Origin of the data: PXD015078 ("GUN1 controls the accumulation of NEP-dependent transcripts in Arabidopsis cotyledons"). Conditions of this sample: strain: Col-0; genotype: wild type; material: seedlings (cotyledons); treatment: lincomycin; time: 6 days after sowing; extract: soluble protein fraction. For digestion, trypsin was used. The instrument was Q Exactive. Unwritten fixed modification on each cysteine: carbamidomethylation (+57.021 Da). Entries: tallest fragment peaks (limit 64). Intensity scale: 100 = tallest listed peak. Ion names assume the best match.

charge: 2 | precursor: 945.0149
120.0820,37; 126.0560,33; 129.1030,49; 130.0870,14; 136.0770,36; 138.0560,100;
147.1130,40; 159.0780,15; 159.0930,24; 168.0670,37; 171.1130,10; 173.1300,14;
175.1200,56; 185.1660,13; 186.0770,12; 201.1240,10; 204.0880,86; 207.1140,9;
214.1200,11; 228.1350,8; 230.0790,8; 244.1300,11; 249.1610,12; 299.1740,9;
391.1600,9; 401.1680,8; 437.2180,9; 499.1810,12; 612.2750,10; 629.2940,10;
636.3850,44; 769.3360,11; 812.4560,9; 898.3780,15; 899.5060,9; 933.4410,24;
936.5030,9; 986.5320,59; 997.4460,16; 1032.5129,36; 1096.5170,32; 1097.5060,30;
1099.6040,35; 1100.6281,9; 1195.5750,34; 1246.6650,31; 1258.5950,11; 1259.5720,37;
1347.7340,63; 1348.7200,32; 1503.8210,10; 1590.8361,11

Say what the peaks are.
mz,ion
147.1130,y1
812.4560,y8
899.5060,y9
986.5320,y10
1099.6040,y11
1246.6650,y12
1347.7340,y13
1503.8210,y15
1590.8361,y16
171.1130,b2
299.1740,b3
129.1030,y1-H2O
130.0870,y1-NH3
936.5030,precursor-NH3²⁺
244.1300,internal SGV
120.0820,immonium F

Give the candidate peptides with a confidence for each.
IGQSGVTFISSGALTHSVK (confidence 99%)

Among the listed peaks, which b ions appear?
b2 and b3.

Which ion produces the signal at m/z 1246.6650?
The peak at m/z 1246.6650 comes from y12, that is, the last 12 residues (FISSGALTHSVK), charge 1+.